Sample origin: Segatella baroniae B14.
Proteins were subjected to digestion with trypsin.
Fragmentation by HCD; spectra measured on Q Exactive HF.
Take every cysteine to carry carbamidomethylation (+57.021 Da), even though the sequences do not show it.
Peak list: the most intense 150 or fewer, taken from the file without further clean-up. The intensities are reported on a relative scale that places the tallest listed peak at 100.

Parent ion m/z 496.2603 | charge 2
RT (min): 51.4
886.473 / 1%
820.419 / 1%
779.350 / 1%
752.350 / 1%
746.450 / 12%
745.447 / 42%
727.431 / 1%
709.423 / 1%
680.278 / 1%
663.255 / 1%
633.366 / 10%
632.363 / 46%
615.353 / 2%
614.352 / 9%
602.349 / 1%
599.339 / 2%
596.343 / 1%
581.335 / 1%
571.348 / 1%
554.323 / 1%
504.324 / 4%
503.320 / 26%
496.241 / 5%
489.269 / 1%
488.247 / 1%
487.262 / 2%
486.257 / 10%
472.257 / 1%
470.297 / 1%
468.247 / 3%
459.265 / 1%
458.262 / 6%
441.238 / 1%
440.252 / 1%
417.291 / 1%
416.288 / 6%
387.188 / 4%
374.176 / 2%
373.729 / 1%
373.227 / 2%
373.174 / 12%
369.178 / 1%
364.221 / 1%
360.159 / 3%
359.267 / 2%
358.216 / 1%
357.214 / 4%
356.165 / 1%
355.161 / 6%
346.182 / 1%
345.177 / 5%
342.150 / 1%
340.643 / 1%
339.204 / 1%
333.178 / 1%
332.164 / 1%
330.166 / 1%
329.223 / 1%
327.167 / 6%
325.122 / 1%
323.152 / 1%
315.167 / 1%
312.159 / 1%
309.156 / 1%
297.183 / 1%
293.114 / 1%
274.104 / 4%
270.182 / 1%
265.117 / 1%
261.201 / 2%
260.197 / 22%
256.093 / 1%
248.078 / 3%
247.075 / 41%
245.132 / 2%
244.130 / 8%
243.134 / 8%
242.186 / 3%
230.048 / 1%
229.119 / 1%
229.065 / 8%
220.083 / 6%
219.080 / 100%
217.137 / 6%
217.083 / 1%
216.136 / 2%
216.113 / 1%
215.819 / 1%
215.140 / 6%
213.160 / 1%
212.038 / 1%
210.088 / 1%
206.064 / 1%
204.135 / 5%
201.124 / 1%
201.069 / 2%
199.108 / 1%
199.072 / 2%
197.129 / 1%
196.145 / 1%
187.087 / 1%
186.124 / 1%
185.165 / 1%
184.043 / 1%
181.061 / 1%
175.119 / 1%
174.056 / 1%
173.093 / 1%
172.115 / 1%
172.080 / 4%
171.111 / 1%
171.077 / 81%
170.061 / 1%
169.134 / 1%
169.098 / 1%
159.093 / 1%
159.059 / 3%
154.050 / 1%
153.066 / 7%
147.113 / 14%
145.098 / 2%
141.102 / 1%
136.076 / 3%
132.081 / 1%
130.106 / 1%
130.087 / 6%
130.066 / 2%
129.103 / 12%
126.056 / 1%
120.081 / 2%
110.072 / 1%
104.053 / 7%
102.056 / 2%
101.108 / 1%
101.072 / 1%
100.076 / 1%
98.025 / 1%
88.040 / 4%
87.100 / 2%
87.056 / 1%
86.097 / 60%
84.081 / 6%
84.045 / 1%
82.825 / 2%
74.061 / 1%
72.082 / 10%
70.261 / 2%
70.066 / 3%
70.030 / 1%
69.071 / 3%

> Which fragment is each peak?
y1 +K 147.113, y2 +I 260.197, y3 +V 359.267, y4 +G 416.288, y5 +S 503.320, y6 +E 632.363, y7 +I 745.447, y7^2+ 373.227, b2 +DM 247.075, b3 +I 360.159, y1-H2O 129.103, y1-NH3 130.087, y2-H2O 242.186, y6-H2O 614.352, y7-H2O 727.431, y7-H2O^2+ 364.221, b2-H2O 229.065, b3-H2O 342.150, a1 88.040, a2 219.080, a3 332.164, VI-CO internal 185.165, ES-H2O internal 199.072, VI internal 213.160, IE-CO internal 215.140, ES internal 217.083, MI-CO internal 217.137, IE internal 243.134, SGV internal 244.130, MI internal 245.132, ESG-H2O internal 256.093, GVI internal 270.182, ESG internal 274.104, IES internal 330.166, MIE-H2O internal 356.165, SGVI internal 357.214, ESGV internal 373.174, MIE internal 374.176, IESG internal 387.188, immonium V 72.082, immonium E-H2O 84.045, immonium K-NH3 84.081, immonium L/I 86.097, immonium K 101.108, immonium E 102.056, immonium M 104.053, immonium L/I M+1 87.100, y1-H2O M+1 130.106, a2 M+1 220.083, b2 M+1 248.078, y2 M+1 261.201, SGVI internal M+1 358.216, y7^2+ M+1 373.729, y4 M+1 417.291, y5 M+1 504.324, y6-H2O M+1 615.353, y6 M+1 633.366, y7 M+1 746.450

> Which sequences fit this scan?
DMIESGVIK
Probability correct: 0.99

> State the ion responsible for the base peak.
mz=219.080; ion=a2; description=the first 2 residues (DM), charge 1+, minus CO

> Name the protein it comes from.
ATP synthase subunit beta (atpD, D8DW44), residues 202 to 210.

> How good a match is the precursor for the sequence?
The theoretical m/z is 496.2601, which gives an error of +0.5 ppm.

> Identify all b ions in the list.
b2 and b3.